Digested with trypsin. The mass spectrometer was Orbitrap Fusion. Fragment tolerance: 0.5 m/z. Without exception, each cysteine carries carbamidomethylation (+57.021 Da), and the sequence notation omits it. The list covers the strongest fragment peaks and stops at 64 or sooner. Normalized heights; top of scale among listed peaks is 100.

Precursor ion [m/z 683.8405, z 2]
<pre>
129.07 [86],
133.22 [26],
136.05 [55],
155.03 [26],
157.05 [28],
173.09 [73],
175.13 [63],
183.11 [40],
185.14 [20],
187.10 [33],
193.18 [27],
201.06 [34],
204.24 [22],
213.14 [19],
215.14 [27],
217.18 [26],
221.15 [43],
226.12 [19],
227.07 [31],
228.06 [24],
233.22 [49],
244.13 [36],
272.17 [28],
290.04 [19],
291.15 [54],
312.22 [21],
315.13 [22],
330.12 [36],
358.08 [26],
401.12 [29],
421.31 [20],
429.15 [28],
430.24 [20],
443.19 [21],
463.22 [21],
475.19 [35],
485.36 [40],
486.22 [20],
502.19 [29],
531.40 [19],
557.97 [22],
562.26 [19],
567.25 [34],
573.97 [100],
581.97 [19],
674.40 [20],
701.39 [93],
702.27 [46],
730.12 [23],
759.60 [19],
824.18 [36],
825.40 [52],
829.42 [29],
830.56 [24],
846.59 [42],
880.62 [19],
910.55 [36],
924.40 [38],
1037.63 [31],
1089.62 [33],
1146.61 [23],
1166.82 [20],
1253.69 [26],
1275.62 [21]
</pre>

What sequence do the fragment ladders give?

The precursor sits at m/z 683.8405 with charge 2+, so the neutral mass is 1365.666 Da.

y series | from C-terminus | start H2O + H+ (19.018):
y2 204.24: +185.22 = maybe A + N, or G + K/Q; order not shown
y3 291.15: +86.91 = S
y5 567.25: +276.10 = maybe E + F, or E + M(+15.99), or L/I + Y; order not shown
y7 825.40: +258.15 = a mass that would fit E + E
y8 924.40: +99.00 = V
y9 1037.63: +113.23 = L/I
y11 1253.69: +216.06 = maybe D + T, or E + S; order not shown
Last y ion to MH+: 112.98 = L/I

b ions read from the N-terminal end; the starting point is a proton (1.007):
b2 201.06: +200.05 = maybe A + E, or L/I + S, or T + V; order not shown
b3 330.12: +129.06 = E
b4 443.19: +113.07 = L/I

From b 201.06, y 1253.69 and the neutral mass: 87.07 = S

Putting the steps together: LSELV<gap 258.15><gap 276.10>S<gap 185.22>. This is not a full sequence. Any L could be I.

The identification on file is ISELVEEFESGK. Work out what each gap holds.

258.15: EE, 258.085 by calculation
276.10: FE, 276.111 by calculation
185.22: GK, 185.116 by calculation
The peptide's calculated mass is 1365.666 Da.

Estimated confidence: confident
Labelled peaks: y1-H2O at 129.07; a2 at 173.09; y3 at 291.15; y7 at 825.40; b2-H2O at 183.11; y8 at 924.40; b3 at 330.12; b2 at 201.06; y5 at 567.25; y2-NH3 at 187.10; y9 at 1037.63; y11 at 1253.69; y2 at 204.24; b3-H2O at 312.22; b4 at 443.19; y8++ at 463.22